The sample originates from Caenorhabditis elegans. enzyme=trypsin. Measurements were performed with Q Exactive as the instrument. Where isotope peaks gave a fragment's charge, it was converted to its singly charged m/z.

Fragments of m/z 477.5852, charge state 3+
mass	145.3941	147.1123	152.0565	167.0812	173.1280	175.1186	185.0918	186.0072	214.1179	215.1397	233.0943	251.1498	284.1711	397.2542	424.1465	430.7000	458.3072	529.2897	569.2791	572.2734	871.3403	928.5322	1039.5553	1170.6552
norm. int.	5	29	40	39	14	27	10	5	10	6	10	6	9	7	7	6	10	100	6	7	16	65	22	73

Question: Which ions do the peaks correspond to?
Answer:
175.12,y1
458.31,y4
928.53,y8
529.29,y9 2+
1170.66,y10
572.27,b10 2+
1039.56,y9-H2O
233.09,a2

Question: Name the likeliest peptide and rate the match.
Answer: EMIEQRDAGLLR, probability 99%

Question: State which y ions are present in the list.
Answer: y1, y4, y8, y9 and y10.

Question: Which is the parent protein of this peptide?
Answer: Leucine--tRNA ligase (lars-1, Q09996), residues 778 to 789.

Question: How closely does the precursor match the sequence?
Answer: m/z (calc) = 477.5855; error = -0.7 ppm.

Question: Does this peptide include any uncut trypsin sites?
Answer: The sequence shows 1: after R6.